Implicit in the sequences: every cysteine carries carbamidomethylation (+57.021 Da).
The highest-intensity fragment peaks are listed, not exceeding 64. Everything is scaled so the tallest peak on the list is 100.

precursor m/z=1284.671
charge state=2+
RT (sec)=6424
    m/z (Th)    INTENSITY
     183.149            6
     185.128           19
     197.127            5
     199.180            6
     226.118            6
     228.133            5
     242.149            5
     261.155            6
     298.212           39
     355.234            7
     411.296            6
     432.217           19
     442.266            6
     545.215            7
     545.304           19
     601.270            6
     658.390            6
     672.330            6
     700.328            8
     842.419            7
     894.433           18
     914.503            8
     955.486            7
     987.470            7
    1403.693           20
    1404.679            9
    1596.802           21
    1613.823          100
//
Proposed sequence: ALIIGSGDEVPITCEVQQLLGNNK
How sure: 0.90
Calculated monoisotopic mass: 2567.3265 Da | Intensity explained: 76% | Protein: ATP synthase subunit beta (atpB, G9FI98) | Location: 34-57 | Order taken from the database: A1-L2, G5-V10, P11-I12, T13-V16, G21-N22, N23-K24
Interpreted peaks:
y14	1613.823
b3	298.212
y14-NH3	1596.802
y12	1403.693
y5	545.304
b2	185.128
y4	432.217
y8	914.503
PITCEV internal	700.328
QLL internal	355.234
y2	261.155
y6	658.390
b4	411.296
QL internal	242.149
VQ internal	228.133
VP internal	197.127

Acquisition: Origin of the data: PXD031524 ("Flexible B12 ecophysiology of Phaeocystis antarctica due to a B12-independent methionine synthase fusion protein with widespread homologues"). The sample was taken from Phaeocystis antarctica. The proteins underwent trypsin digestion. The spectra were recorded on Q Exactive.